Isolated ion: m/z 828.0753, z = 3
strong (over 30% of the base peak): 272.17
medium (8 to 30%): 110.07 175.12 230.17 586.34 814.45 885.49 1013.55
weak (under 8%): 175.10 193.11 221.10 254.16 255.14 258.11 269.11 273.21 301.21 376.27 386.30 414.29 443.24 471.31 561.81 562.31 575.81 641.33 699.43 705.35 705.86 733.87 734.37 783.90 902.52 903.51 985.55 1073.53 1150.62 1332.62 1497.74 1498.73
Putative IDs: {"[TMT6plex]-ALGDIDAQHMQGVQETATDPR": 0.99}
Chemical formula: C100[13C]4H169N30[15N]O37S
Monoisotopic mass: 2481.2121 Da
Precursor mass error: -3.2 ppm
Bond coverage: 14 of 20
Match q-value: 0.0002
Order taken from the database: V13-D19
Matched peaks: 110.07 is immonium H | 175.12 is y1 | 230.17 is intact tag | 254.16 is y2-H2O | 255.14 is y2-NH3 | 269.11 is internal HM | 272.17 is y2 | 273.21 is a1 | 301.21 is b1 | 386.30 is a2 | 414.29 is b2 | 471.31 is b3 | 575.81 is b9++ | 586.34 is b4 | 641.33 is b10++ | 699.43 is b5 | 705.35 is b11++ | 705.86 is b11++ M+1 | 733.87 is b12++ | 734.37 is b12++ M+1 | 814.45 is b6 | 885.49 is b7 | 985.55 is a8 | 1013.55 is b8 | 1073.53 is y10 | 1150.62 is b9 | 1332.62 is y12

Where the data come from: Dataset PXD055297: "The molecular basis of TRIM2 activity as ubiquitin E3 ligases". Species in the dataset: Homo sapiens and Mus musculus. The study identifies ubiquitination substrates of the E3 ligase TRIM2 with ubiquitin-specific proximity labelling and TMT proteomics in transfected HEK293-T cells, maps TMEM106B ubiquitination sites and interactors, and profiles the full proteome of wild type versus TRIM2/TRIM3 double knockout mouse stem cell-derived neurons. Peptides were generated by digestion with trypsin. These are HCD spectra.